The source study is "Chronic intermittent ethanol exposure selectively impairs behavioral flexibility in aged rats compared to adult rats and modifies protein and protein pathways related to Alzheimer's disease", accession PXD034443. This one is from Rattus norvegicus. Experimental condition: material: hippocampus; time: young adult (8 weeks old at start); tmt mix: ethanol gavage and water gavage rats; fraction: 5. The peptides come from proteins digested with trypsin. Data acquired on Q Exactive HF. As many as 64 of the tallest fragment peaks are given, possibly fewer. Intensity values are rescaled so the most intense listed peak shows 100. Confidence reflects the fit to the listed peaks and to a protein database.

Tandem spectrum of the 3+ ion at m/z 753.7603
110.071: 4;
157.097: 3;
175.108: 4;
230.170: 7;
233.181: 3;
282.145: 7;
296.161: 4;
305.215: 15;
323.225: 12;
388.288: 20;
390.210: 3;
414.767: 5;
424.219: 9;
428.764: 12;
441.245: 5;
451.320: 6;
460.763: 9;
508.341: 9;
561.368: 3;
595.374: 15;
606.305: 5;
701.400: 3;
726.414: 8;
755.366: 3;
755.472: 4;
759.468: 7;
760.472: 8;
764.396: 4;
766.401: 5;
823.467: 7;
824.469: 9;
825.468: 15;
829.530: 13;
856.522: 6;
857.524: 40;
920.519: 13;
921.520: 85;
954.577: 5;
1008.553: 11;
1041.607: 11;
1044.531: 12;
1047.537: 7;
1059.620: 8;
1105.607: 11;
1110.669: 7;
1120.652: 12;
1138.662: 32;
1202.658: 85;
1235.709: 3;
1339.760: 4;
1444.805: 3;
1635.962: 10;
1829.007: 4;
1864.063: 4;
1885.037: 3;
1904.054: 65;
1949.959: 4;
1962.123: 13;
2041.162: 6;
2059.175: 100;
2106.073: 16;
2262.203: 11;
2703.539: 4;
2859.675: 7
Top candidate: TTPPTQK[+304.2071]PPSPPMSGK[+304.2071], 0.90
Mods: a TMTpro tag on K7 and a TMTpro tag on K16
Chemical formula: C88[13C]14H169N21[15N]4O29S
Calculated monoisotopic mass: 2258.2590 Da
Backbone bonds with an ion: 6 of 15
Order not shown by the fragments: T1-S10
Ion assignments:
451.320  y(1)
508.341  y(2)
595.374  y(3)
726.414  y(4)
823.467  y(5)
920.519  y(6)
460.763  y(6)(2+)
1339.760  b(10)
282.145  b(3)-18
175.108  a(2)
305.215  intact tag